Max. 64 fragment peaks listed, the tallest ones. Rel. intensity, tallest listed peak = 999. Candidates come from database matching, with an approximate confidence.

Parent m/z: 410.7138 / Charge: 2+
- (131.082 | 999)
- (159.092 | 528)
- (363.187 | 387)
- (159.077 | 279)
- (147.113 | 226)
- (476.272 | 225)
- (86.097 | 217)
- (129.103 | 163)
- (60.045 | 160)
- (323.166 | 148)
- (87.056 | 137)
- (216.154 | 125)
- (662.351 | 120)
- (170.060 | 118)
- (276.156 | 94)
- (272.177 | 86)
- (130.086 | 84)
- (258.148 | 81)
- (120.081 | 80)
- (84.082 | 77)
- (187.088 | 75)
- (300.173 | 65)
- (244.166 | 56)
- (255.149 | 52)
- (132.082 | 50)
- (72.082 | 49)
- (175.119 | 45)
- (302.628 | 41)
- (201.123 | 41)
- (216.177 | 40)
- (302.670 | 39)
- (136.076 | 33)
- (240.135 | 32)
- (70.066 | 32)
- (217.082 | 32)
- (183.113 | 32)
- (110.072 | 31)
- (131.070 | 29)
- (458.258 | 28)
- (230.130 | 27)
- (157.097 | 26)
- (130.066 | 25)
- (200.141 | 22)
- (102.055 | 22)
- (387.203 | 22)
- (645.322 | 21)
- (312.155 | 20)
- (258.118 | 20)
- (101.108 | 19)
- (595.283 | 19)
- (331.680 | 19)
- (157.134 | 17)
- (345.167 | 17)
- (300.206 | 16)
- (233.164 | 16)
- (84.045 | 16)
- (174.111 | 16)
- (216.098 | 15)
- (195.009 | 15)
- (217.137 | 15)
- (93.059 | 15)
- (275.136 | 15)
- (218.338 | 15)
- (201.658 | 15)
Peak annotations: 147.113 -> y1; 276.156 -> y2; 363.187 -> y3; 476.272 -> y4; 662.351 -> y5; 331.680 -> y5^2; 159.077 -> b2; 129.103 -> y1-H2O; 130.086 -> y1-NH3; 258.148 -> y2-H2O; 458.258 -> y4-H2O; 645.322 -> y5-NH3; 323.166 -> y5-NH3^2; 60.045 -> a1; 131.082 -> a2; 183.113 -> int(LS-H2O); 201.123 -> int(LS); 217.082 -> int(SE); 272.177 -> int(WL-CO); 300.173 -> int(WL); 387.203 -> int(WLS); 84.045 -> E-H2O immonium; 84.082 -> K-NH3 immonium; 86.097 -> L/I immonium; 101.108 -> K immonium; 102.055 -> E immonium; 159.092 -> W immonium
Candidate: SAWLSEK
Certainty: 0.99
Modifications: none; Elemental formula: C37H57N9O12; Precursor error: +0.5 ppm; Bonds covered: 5 of 6; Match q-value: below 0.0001; Protein match: glutathione transferase (EMGST1, Q27653); Location: 44-50; Order not shown by the fragments: S1-A2

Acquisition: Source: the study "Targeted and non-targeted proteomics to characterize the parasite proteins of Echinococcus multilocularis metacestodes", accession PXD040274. The specimen is from Echinococcus multilocularis. The sample: material: metacestode vesicle tissue; method: nanoLC C18, Q Exactive, data-dependent label-free. Digestion enzyme: trypsin. Fragmentation mode: HCD.